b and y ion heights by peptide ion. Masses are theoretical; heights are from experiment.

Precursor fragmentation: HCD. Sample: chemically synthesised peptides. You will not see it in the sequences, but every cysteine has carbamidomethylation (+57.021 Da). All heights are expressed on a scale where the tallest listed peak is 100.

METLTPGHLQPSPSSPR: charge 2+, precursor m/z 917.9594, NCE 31
175.119 1 <y1>;
261.090 20 <b2>;
272.172 6 <y2>;
359.204 2 <y3>;
362.138 34 <b3>;
475.222 6 <b4>;
543.289 12 <y5>;
553.291 8 <y10^2>;
576.270 9 <b5>;
581.802 1 <y11^2>;
630.321 54 <y6>;
680.852 15 <y13^2>;
727.373 72 <y7>;
737.394 2 <y14^2>;
787.918 7 <y15^2>;
855.432 30 <y8>;
867.403 8 <b8>;
968.516 25 <y9>;
980.487 7 <b9>;
1105.575 8 <y10>;
1108.546 8 <b10>;
1162.596 8 <y11>;
1259.649 100 <y12>;
1360.697 12 <y13>;
1473.781 1 <y14>

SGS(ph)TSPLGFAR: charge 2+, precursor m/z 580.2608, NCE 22
175.119 5 <y1>;
246.156 17 <y2>;
312.059 6 <b3>;
330.695 2 <y6^2>;
374.211 1 <y7^2>;
393.224 5 <y3>;
450.246 68 <y4>;
500.139 11 <b5>;
508.234 4 <y9^2>;
536.745 2 <y10^2>;
563.330 3 <y5>;
660.383 100 <y6>;
710.276 5 <b7>;
747.415 30 <y7>;
848.462 11 <y8>;
914.366 3 <b9>;
985.403 1 <b10>;
1015.461 2 <y9>

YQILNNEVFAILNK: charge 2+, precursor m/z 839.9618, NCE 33
147.113 5 <y1>;
261.156 17 <y2>;
292.129 100 <b2>;
374.240 22 <y3>;
405.213 25 <b3>;
487.324 11 <y4>;
518.297 2 <b4>;
558.361 11 <y5>;
705.429 17 <y6>;
804.498 8 <y7>;
875.426 1 <b7>;
933.540 5 <y8>;
1047.583 8 <y9>;
1161.626 19 <y10>;
1192.600 1 <b10>;
1274.710 18 <y11>;
1387.794 14 <y12>

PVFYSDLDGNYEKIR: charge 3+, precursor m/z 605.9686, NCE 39
175.119 43 <y1>;
197.128 85 <b2>;
288.203 22 <y2>;
344.197 27 <b3>;
354.706 6 <y5^2>;
416.298 40 <y3>;
440.238 13 <y7^2>;
497.751 7 <y8^2>;
507.260 5 <b4>;
545.341 39 <y4>;
554.293 8 <y9^2>;
611.807 2 <y10^2>;
655.323 10 <y11^2>;
708.404 33 <y5>;
822.447 18 <y6>;
879.468 100 <y7>;
994.495 73 <y8>;
1107.579 29 <y9>;
1222.606 21 <y10>;
1309.638 43 <y11>;
1472.702 6 <y12>